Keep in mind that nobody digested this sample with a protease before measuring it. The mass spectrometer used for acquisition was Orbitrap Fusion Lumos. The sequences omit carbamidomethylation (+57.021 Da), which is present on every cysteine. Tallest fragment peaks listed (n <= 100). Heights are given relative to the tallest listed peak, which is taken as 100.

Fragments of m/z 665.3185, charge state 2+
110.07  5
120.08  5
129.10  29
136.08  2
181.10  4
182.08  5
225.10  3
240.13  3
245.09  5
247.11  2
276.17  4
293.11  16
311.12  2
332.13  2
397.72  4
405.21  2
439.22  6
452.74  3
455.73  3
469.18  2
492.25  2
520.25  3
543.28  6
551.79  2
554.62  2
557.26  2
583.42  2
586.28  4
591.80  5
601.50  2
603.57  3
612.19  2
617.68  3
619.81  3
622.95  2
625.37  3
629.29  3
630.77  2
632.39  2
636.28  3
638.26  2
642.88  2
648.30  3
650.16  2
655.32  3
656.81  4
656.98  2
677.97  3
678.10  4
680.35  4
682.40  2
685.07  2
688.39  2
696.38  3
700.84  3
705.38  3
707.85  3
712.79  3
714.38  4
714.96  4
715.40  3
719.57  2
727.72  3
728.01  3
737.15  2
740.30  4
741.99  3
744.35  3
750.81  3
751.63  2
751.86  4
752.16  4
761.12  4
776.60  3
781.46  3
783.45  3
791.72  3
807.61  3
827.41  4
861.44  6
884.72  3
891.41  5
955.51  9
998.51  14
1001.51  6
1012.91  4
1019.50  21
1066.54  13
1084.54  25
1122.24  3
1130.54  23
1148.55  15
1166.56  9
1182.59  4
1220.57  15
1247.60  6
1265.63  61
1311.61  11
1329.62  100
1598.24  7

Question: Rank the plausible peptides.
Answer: M[Oxidation]PSHFKFKEY
Probability: 99%

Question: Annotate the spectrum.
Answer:
- 182.08: y(1)
- 311.12: y(2)
- 439.22: y(3)
- 586.28: y(4)
- 714.38: y(5)
- 861.44: y(6)
- 998.51: y(7)
- 543.28: y(8)++
- 1182.59: y(9)
- 591.80: y(9)++
- 245.09: b(2)
- 332.13: b(3)
- 469.18: b(4)
- 744.35: b(6)
- 891.41: b(7)
- 1019.50: b(8)
- 1148.55: b(9)
- 293.11: y(2)-H2O
- 181.10: b(2)-CH4SO
- 680.35: b(6)-CH4SO
- 827.41: b(7)-CH4SO
- 955.51: b(8)-CH4SO
- 1001.51: b(8)-H2O
- 1130.54: b(9)-H2O
- 656.81: p-NH3++
- 1329.62: p
- 405.21: internal-FKE
- 110.07: Imm-H
- 120.08: Imm-F
- 136.08: Imm-Y